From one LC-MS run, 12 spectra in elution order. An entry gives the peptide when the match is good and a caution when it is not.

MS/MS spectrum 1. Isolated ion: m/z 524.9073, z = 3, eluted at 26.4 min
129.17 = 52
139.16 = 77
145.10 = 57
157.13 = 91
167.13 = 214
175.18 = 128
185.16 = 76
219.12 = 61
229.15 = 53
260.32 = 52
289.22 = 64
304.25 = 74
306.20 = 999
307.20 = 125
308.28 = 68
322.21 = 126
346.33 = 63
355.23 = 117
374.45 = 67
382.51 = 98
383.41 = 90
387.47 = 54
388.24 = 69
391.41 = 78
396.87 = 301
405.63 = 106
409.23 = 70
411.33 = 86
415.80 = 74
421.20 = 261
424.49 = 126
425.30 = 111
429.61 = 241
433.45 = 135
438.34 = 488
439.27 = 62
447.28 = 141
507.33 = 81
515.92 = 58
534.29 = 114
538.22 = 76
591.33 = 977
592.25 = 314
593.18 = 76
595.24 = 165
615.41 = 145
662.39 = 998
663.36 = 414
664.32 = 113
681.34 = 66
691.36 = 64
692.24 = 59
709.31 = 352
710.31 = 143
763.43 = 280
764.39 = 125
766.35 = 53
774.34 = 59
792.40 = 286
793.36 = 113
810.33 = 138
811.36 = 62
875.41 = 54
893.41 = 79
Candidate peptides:
- [Acetyl]-AAHSEGNTTAGLDMR 0.75
- none of these 0.25
Observed mass: 1571.700 Da
Ions assigned: 157.13 [a2 or y1-H2O], 167.13 [b2-H2O], 175.18 [y1], 185.16 [b2], 289.22 [y2-NH3], 304.25 [b3-H2O], 306.20 [y2], 322.21 [b3], 355.23 [b7 2+], 382.51 [y7 2+], 396.87 [b8-H2O 2+], 405.63 [b8 2+], 409.23 [b4], 421.20 [y3], 447.28 [b9-H2O 2+], 534.29 [y4], 538.22 [b5], 591.33 [y5], 592.25 [y5 isotope], 595.24 [b6], 662.39 [y6], 663.36 [y6 isotope], 709.31 [b7], 710.31 [b7 isotope], 763.43 [y7], 764.39 [y7 isotope], 792.40 [b8-H2O], 793.36 [b8-H2O isotope], 810.33 [b8], 811.36 [b8 isotope], 893.41 [b9-H2O]

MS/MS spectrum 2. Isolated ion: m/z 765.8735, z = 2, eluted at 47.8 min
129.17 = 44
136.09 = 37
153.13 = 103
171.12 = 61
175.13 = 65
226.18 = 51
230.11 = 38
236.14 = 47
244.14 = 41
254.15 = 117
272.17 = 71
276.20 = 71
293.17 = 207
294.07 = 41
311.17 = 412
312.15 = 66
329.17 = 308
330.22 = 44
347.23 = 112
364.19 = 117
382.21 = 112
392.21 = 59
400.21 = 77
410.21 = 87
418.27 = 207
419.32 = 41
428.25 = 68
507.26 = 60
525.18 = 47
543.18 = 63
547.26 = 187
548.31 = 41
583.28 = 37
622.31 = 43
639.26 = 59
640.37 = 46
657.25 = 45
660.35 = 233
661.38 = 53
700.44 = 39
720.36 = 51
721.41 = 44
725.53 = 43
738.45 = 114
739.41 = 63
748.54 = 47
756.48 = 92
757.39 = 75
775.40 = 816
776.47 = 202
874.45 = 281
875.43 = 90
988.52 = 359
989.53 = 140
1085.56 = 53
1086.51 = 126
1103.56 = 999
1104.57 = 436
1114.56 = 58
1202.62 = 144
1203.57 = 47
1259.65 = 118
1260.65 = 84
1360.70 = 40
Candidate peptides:
- [Acetyl]-AGTGVDNVDLEAATR 0.50
- none of these 0.50
Observed mass: 1529.732 Da
Ions assigned: 153.13 [b2-H2O], 171.12 [b2], 175.13 [y1], 244.14 [a3], 254.15 [b3-H2O], 272.17 [b3], 276.20 [y2], 311.17 [b4-H2O], 329.17 [b4], 347.23 [y3], 410.21 [b5-H2O], 418.27 [y4], 419.32 [y4 isotope], 428.25 [b5], 525.18 [b6-H2O], 543.18 [b6], 547.26 [y5], 548.31 [y5 isotope], 639.26 [b7-H2O], 657.25 [b7], 660.35 [y6], 661.38 [y6 isotope], 738.45 [b8-H2O], 756.48 [b8], 775.40 [y7], 776.47 [y7 isotope], 874.45 [y8], 875.43 [y8 isotope], 988.52 [y9], 989.53 [y9 isotope], 1086.51 [y10-NH3], 1103.56 [y10], 1104.57 [y10 isotope], 1202.62 [y11], 1203.57 [y11 isotope], 1259.65 [y12], 1260.65 [y12 isotope], 1360.70 [y13]

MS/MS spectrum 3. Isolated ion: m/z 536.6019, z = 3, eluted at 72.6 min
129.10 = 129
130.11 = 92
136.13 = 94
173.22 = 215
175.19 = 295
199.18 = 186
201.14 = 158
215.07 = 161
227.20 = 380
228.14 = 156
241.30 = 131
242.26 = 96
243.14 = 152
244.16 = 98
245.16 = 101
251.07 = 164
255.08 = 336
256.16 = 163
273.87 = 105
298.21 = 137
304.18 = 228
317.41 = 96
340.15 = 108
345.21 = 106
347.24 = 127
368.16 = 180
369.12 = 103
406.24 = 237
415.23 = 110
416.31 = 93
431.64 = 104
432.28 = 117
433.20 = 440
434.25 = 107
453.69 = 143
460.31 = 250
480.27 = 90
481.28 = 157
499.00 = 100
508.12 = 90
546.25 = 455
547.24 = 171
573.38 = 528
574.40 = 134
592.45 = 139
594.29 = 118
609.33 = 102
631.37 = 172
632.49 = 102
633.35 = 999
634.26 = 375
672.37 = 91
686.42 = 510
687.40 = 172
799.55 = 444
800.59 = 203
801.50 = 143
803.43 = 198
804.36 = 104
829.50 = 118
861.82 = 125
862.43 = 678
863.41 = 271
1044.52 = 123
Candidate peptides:
- [Acetyl]-LIHPDEDISLEER 0.35
- none of these 0.65
Observed mass: 1606.784 Da
Ions assigned: 175.19 [y1], 241.30 [a2], 273.87 [y4 2+], 304.18 [y2], 317.41 [y5 2+], 406.24 [b3], 415.23 [y3-H2O], 431.64 [b7 2+ or y7 2+], 433.20 [y3], 434.25 [y3 isotope], 546.25 [y4], 547.24 [y4 isotope], 633.35 [y5], 634.26 [y5 isotope], 862.43 [b7], 863.41 [b7 isotope], 1044.52 [b9-H2O]

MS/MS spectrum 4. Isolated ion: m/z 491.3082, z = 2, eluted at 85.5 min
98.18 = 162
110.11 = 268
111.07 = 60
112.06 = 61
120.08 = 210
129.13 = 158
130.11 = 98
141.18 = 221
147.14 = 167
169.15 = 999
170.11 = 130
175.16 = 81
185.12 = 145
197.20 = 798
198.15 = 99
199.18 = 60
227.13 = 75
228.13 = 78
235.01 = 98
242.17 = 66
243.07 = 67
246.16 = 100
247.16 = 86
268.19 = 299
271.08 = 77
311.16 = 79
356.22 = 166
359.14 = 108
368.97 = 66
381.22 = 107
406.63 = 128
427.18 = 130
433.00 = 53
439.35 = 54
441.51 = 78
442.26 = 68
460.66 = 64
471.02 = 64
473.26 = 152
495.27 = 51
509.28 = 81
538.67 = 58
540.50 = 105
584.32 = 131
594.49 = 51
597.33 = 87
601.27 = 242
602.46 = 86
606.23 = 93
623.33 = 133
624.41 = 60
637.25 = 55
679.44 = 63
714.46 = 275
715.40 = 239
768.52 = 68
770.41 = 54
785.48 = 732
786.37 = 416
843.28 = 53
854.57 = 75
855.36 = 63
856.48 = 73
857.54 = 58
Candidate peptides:
- [Delta:H(2)C(2)]-VAALQNLVK 0.85
- none of these 0.15
Modified residues: an acetaldehyde adduct on the N-terminus | Precursor error: -0.0 ppm | Explained intensity: 59% | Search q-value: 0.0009 | Observed mass: 980.602 Da
Ions assigned: 98.18 [a1], 129.13 [y1-H2O], 147.14 [y1], 169.15 [a2], 197.20 [b2], 228.13 [y2-H2O], 246.16 [y2], 268.19 [b3], 359.14 [y3], 381.22 [b4], 473.26 [y4], 509.28 [b5], 584.32 [y5-NH3], 601.27 [y5], 602.46 [y5 isotope], 606.23 [b6-NH3], 623.33 [b6], 624.41 [b6 isotope], 714.46 [y6], 768.52 [y7-NH3], 785.48 [y7], 786.37 [y7 isotope], 856.48 [y8]

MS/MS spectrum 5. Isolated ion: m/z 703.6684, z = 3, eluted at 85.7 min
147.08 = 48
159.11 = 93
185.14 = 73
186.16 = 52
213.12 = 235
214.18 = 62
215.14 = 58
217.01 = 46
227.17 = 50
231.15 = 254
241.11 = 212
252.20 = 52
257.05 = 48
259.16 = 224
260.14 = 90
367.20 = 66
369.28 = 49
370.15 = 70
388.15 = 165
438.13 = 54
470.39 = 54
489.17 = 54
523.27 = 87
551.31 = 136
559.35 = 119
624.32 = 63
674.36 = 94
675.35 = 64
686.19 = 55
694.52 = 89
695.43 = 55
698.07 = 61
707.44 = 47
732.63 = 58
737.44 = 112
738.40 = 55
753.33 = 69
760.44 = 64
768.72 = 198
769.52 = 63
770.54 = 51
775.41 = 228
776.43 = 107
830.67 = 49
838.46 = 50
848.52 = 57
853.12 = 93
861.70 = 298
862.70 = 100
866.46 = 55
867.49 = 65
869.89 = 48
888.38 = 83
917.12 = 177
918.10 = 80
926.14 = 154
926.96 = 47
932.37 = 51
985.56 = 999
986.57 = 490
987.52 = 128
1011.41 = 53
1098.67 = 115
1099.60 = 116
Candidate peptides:
- [Acetyl]-SEEWADNHLPLTDAELAR 0.85
- none of these 0.15
Modified residues: acetylation on the N-terminus | Molecular formula: C91H137N25O33 | Precursor error: +1.1 ppm | Explained intensity: 58% | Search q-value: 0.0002 | Organism: Homo sapiens | Observed mass: 2107.983 Da
Ions assigned: 159.11 [imm(W)], 231.15 [a2], 241.11 [b2-H2O], 259.16 [b2], 370.15 [b3-H2O], 388.15 [b3], 470.39 [y4-H2O], 559.35 [y5], 674.36 [y6], 768.72 [y14 2+], 775.41 [y7], 776.43 [y7 isotope], 861.70 [y15 2+], 888.38 [y8], 917.12 [y16-H2O 2+], 926.14 [y16 2+], 932.37 [b16 2+], 985.56 [y9], 986.57 [y9 isotope], 1011.41 [b8], 1098.67 [y10]

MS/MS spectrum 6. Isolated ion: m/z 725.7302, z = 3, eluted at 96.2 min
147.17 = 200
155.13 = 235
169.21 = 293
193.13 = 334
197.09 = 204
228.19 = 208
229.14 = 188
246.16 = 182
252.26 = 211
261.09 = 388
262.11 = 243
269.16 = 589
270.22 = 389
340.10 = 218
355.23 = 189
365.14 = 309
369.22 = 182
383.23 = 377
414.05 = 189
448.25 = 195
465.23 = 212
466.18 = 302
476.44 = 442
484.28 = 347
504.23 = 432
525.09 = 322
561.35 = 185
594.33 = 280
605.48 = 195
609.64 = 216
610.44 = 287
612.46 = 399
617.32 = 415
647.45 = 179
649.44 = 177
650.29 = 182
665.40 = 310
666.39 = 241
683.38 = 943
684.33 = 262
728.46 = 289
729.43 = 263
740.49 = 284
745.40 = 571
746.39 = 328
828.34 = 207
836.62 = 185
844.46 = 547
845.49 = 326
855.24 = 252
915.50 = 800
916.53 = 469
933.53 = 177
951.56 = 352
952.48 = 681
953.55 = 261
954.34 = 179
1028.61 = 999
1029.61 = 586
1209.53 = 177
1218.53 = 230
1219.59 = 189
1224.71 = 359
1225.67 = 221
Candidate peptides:
- [Acetyl]-LGGLTQAPGNPVLAVQINQDK 0.70
- none of these 0.30
Observed mass: 2174.169 Da
Ions assigned: 147.17 [y1], 262.11 [y2], 355.23 [a4], 383.23 [b4], 476.44 [b10 2+], 484.28 [b5], 504.23 [y4], 525.09 [b11 2+], 594.33 [b6-H2O], 612.46 [b6], 617.32 [y5], 665.40 [b7-H2O], 683.38 [b7], 684.33 [b7 isotope], 728.46 [y6-NH3], 745.40 [y6], 746.39 [y6 isotope], 836.62 [b17 2+], 844.46 [y7], 845.49 [y7 isotope], 915.50 [y8], 916.53 [y8 isotope], 933.53 [b10-H2O], 951.56 [b10], 1028.61 [y9], 1029.61 [y9 isotope], 1224.71 [y11], 1225.67 [y11 isotope]

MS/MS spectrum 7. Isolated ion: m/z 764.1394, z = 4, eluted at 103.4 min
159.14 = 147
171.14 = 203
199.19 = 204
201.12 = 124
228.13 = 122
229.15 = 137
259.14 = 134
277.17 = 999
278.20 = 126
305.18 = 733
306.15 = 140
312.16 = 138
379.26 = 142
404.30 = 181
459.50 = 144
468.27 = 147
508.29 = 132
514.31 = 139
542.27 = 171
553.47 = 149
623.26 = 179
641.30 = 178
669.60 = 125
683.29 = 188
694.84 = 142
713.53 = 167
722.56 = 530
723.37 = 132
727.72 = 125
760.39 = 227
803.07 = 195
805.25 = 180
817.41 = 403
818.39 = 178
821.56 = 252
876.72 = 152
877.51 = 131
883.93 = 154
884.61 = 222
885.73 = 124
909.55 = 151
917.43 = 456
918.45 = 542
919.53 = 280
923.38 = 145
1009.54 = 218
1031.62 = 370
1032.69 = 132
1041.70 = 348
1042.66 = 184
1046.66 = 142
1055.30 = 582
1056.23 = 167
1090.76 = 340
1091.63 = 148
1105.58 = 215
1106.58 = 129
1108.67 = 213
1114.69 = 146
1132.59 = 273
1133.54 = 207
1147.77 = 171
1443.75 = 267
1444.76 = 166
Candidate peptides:
- [Acetyl]-VYVYLQHPAGIEPTPTLTLTGHDEFGR 0.80
- none of these 0.20
Observed mass: 3052.528 Da
Ions assigned: 277.17 [a2], 305.18 [b2], 312.16 [y5 2+], 379.26 [y3], 404.30 [b3], 508.29 [y4], 623.26 [y5], 713.53 [y13-H2O 2+], 722.56 [y13 2+], 760.39 [y6], 817.41 [y7], 818.39 [y7 isotope], 821.56 [y15 2+], 917.43 [y25 3+], 918.45 [y8], 919.53 [y8 isotope], 1031.62 [y9], 1032.69 [y9 isotope], 1055.30 [y20 2+], 1132.59 [y10], 1133.54 [y10 isotope], 1147.77 [b21 2+], 1443.75 [y13], 1444.76 [y13 isotope]

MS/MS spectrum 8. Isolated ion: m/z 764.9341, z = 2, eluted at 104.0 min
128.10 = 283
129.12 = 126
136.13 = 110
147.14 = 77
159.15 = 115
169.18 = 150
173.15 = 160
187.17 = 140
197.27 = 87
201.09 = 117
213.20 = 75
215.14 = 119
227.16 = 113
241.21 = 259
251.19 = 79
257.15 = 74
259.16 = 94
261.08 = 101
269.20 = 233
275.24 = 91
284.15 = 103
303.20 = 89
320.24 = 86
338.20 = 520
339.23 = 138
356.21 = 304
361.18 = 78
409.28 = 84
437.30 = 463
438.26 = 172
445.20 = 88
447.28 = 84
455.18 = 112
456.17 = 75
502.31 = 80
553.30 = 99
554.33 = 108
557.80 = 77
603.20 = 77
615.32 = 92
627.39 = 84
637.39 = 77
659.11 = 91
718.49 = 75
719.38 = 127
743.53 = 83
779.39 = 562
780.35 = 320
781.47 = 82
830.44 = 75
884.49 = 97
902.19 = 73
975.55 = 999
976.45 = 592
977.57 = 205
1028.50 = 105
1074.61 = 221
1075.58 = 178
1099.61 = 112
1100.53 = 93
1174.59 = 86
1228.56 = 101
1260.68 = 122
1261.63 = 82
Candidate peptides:
- [Acetyl]-LLSVVPVPEGYSVK 0.70
- none of these 0.30
Observed mass: 1527.854 Da
Ions assigned: 128.10 [a1], 136.13 [imm(Y)], 147.14 [y1], 241.21 [a2], 251.19 [b2-H2O], 269.20 [b2], 338.20 [b3-H2O], 356.21 [b3], 437.30 [b4-H2O], 438.26 [b4-H2O isotope], 455.18 [b4], 553.30 [y5], 554.33 [b5], 779.39 [y7], 780.35 [y7 isotope], 830.44 [b8-NH3], 975.55 [y9], 976.45 [y9 isotope], 1074.61 [y10], 1075.58 [y10 isotope], 1260.68 [y12], 1261.63 [y12 isotope]

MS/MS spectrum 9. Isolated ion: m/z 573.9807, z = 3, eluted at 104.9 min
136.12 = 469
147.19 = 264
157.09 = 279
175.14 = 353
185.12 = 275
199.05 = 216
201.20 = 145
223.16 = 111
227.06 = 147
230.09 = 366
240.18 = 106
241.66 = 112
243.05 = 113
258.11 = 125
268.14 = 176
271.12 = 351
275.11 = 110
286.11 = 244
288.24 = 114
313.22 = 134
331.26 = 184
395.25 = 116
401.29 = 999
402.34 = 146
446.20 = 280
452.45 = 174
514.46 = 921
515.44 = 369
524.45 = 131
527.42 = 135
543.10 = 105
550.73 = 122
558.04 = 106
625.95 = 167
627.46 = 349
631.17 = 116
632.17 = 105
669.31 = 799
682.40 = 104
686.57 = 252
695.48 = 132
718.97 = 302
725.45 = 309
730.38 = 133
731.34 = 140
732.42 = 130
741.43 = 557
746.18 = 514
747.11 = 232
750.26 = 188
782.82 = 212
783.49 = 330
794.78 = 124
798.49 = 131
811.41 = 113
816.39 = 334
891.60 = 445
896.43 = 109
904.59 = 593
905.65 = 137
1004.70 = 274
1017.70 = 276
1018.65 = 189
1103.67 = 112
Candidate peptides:
- NN[Deamidated]TEDKLYNLLLLR 0.60
- N[Deamidated]NTEDKLYNLLLLR 0.40
The doubt is over which residue is modified.
Observed mass: 1718.920 Da
Ions assigned, taking the likeliest candidate: 136.12 [imm(Y)], 157.09 [y1-H2O], 175.14 [y1], 201.20 [y3 2+], 230.09 [b2], 288.24 [y2], 313.22 [b3-H2O], 331.26 [b3], 401.29 [y3], 402.34 [y3 isotope], 514.46 [y4], 515.44 [y4 isotope], 627.46 [y5], 631.17 [y10 2+], 686.57 [y11-H2O 2+], 695.48 [y11 2+], 741.43 [y6], 746.18 [y12 2+], 816.39 [b7], 904.59 [y7], 905.65 [y7 isotope], 1017.70 [y8], 1018.65 [y8 isotope]

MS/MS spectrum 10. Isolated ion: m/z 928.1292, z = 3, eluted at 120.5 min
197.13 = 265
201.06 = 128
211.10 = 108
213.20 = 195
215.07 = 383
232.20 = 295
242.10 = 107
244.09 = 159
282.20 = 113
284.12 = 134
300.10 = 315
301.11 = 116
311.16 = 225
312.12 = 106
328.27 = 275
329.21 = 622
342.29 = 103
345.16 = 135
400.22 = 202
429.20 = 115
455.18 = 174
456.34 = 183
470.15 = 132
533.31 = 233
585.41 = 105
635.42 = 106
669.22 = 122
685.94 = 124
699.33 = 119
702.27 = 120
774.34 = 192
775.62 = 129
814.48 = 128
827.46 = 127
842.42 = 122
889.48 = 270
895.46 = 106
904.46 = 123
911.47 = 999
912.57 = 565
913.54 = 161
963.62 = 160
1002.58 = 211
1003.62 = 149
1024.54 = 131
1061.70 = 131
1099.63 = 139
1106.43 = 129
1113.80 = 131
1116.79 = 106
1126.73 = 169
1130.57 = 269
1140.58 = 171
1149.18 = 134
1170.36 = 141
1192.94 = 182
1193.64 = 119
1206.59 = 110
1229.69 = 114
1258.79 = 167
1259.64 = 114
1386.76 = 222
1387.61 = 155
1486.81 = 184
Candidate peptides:
- [Acetyl]-DGLEDPLEDTGLVQQQLDQLSTIGR 0.90
Modified residues: acetylation on the N-terminus | Molecular formula: C117H192N32O46 | Precursor error: -0.4 ppm | Explained intensity: 47% | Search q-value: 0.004 | Observed mass: 2781.366 Da
Ions assigned: 197.13 [b2-H2O], 215.07 [b2], 232.20 [y2], 300.10 [a3], 328.27 [b3 or y3-NH3], 345.16 [y3], 429.20 [a4 or y4-NH3], 533.31 [y5], 669.22 [b6], 774.34 [y7], 889.48 [y8], 911.47 [b8], 912.57 [b8 isotope], 1002.58 [y9], 1003.62 [y9 isotope], 1106.43 [y20 2+], 1116.79 [b20-H2O 2+], 1130.57 [y10], 1258.79 [y11], 1259.64 [y11 isotope], 1386.76 [y12], 1387.61 [y12 isotope]

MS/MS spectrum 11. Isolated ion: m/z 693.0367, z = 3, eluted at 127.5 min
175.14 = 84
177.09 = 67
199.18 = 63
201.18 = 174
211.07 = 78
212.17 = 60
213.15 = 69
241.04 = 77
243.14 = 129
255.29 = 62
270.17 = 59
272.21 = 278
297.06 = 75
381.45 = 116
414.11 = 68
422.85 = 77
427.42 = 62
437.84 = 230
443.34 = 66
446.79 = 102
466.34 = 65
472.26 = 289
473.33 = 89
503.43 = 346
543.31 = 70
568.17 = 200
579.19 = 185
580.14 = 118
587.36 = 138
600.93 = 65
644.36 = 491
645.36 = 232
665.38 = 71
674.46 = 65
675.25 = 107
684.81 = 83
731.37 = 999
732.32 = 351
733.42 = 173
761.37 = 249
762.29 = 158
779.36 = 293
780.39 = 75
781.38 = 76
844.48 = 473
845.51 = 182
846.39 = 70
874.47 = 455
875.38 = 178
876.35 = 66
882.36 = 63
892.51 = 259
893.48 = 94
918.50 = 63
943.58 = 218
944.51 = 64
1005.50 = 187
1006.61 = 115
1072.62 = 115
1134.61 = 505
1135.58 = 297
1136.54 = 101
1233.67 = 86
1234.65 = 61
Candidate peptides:
- [Acetyl]-DGHNLISLLEVLSGDSLPR 0.35
- none of these 0.65
Observed mass: 2076.088 Da
Ions assigned: 175.14 [y1], 272.21 [y2], 422.85 [y8 2+], 446.79 [b8 2+], 466.34 [b4], 472.26 [y4 or y9 2+], 503.43 [b9 2+], 568.17 [b10 2+], 579.19 [b5], 587.36 [y5], 644.36 [y6], 645.36 [y6 isotope], 675.25 [b6-NH3], 731.37 [y7], 732.32 [y7 isotope], 761.37 [b7-H2O], 762.29 [b7-H2O isotope], 779.36 [b7], 780.39 [b7 isotope], 844.48 [y8], 845.51 [y8 isotope], 874.47 [b8-H2O], 875.38 [b8-H2O isotope], 892.51 [b8], 893.48 [b8 isotope], 943.58 [y9], 944.51 [y9 isotope], 1005.50 [b9], 1006.61 [b9 isotope], 1072.62 [y10], 1134.61 [b10], 1135.58 [b10 isotope], 1233.67 [b11], 1234.65 [b11 isotope]

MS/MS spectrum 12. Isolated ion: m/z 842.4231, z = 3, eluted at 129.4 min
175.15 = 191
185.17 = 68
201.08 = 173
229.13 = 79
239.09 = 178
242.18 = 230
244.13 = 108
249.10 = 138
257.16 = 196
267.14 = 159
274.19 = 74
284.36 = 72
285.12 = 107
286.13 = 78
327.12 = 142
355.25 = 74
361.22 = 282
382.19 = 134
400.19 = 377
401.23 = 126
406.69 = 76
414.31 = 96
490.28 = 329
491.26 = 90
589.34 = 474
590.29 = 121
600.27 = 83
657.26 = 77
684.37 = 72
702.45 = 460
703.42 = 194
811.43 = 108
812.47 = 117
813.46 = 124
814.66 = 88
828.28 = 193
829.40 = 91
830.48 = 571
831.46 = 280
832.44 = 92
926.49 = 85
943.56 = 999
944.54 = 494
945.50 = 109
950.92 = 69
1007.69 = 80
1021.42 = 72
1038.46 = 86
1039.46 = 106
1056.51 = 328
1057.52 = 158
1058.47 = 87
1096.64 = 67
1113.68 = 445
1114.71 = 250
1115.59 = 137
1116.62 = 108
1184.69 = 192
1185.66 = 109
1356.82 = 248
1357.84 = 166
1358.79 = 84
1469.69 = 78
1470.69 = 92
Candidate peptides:
- [Acetyl]-ELDLSNNC[Nethylmaleimide]LGDAGILQLVESVR 0.65
- none of these 0.35
Observed mass: 2524.247 Da
Ions assigned: 175.15 [y1], 257.16 [a2 or y2-NH3], 267.14 [b2-H2O], 274.19 [y2], 285.12 [b2], 361.22 [y3], 382.19 [b3-H2O], 400.19 [b3], 401.23 [b3 isotope], 490.28 [y4], 491.26 [y4 isotope], 589.34 [y5], 590.29 [y5 isotope], 600.27 [b5], 684.37 [y6-H2O], 702.45 [y6], 703.42 [y6 isotope], 811.43 [b7-NH3], 812.47 [y7-H2O], 813.46 [y7-NH3], 828.28 [b7], 829.40 [b7 isotope], 830.48 [y7], 831.46 [y7 isotope], 926.49 [y8-NH3], 943.56 [y8], 944.54 [y8 isotope], 1038.46 [b8-H2O], 1039.46 [b8-NH3], 1056.51 [b8 or y9], 1096.64 [y10-NH3], 1113.68 [y10], 1114.71 [y10 isotope], 1184.69 [y11], 1185.66 [y11 isotope], 1356.82 [y13], 1357.84 [y13 isotope], 1469.69 [b13]

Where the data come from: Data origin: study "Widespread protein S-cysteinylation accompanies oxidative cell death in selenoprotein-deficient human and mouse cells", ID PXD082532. Organisms in this study: Homo sapiens and Mus musculus. Sample conditions: extract: in-gel tryptic digest. Proteins were proteolysed with trypsin. Measured on Orbitrap Fusion Lumos (HCD). Low-resolution MS/MS; allow 0.5 m/z on fragment masses.